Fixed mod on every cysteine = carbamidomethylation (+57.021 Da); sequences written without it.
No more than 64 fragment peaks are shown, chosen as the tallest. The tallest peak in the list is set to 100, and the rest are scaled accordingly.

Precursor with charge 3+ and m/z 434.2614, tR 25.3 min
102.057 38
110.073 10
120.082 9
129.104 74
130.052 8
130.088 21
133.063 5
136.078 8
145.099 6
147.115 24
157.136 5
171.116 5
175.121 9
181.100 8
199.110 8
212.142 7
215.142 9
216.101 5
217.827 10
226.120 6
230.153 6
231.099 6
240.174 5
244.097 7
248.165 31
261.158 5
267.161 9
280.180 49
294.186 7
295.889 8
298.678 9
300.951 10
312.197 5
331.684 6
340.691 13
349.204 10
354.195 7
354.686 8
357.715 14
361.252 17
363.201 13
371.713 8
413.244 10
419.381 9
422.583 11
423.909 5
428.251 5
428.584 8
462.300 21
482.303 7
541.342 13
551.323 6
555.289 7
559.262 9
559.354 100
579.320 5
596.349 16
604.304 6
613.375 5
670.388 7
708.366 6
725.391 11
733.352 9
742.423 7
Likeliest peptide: KKLENEPTLTK
How sure: 99%
Mass error: +17.3 ppm; Explained intensity: 68%; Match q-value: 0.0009; Observed mass: 1299.762 Da
Ion assignments:
102.057  imm E
129.104  b2^2
130.088  y1-NH3
147.115  y1
171.116  internal PT-CO
181.100  internal PT-H2O
199.110  internal PT
215.142  internal TL
216.101  internal EN-CO
230.153  y2-H2O
240.174  b2-NH3
244.097  internal EN
248.165  y2
280.180  y5^2
294.186  internal PTL-H2O
298.678  b5-NH3^2
312.197  internal PTL
361.252  y3
363.201  b6-NH3^2
371.713  b6^2
413.244  internal PTLT
428.584  precursor-NH3^3
462.300  y4
482.303  b4-NH3
541.342  y5-H2O
559.354  y5
596.349  b5-NH3
613.375  b5
670.388  y6-H2O
725.391  b6-NH3
742.423  b6

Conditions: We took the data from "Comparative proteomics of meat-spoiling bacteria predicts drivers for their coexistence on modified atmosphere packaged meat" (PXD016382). The protease here was trypsin. Instrument: Q Exactive HF-X (fragmentation by HCD).